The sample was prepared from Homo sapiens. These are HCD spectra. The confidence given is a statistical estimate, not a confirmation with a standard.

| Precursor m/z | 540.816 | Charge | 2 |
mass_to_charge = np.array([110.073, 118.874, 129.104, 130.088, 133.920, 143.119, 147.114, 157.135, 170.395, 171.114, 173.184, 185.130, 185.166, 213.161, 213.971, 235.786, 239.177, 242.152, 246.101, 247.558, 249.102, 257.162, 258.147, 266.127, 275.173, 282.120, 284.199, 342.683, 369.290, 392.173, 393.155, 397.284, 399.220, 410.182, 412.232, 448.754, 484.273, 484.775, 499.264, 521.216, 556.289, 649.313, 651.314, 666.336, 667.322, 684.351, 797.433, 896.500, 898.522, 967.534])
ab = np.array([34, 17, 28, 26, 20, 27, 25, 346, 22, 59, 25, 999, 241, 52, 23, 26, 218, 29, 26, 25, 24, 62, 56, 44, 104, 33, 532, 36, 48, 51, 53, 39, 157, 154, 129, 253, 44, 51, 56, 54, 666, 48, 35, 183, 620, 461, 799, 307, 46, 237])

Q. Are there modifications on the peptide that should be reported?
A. No reportable modification.

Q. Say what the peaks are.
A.
m/z 147.114: y1 +K
m/z 275.173: y2 +Q
m/z 412.232: y3 +H
m/z 499.264: y4 +S
m/z 556.289: y5 +G
m/z 684.351: y6 +Q
m/z 797.433: y7 +I
m/z 399.220: y7++
m/z 896.500: y8 +V
m/z 448.754: y8++
m/z 967.534: y9 +A
m/z 484.273: y9++
m/z 185.130: b2 +LA
m/z 284.199: b3 +V
m/z 397.284: b4 +I
m/z 129.104: y1-H2O
m/z 130.088: y1-NH3
m/z 257.162: y2-H2O
m/z 258.147: y2-NH3
m/z 666.336: y6-H2O
m/z 667.322: y6-NH3
m/z 157.135: a2
m/z 369.290: a4
m/z 143.119: internal AV-CO
m/z 171.114: internal AV
m/z 185.166: internal VI-CO
m/z 213.161: internal VI
m/z 242.152: internal IQ
m/z 266.127: internal HQ
m/z 282.120: internal GSH
m/z 410.182: internal QGSH
m/z 110.073: imm(H)
m/z 484.775: y9++ isotope

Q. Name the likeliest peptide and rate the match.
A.
  LAVIQGSHQK (very high)

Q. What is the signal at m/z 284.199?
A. The peak at m/z 284.199 is assigned to b3, which represents the first 3 residues (LAV), charge 1+.

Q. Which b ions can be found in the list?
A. b2, b3 and b4.

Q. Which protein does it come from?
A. Pseudouridylate synthase TRUB2, mitochondrial (TRUB2, O95900), residues 165 to 174.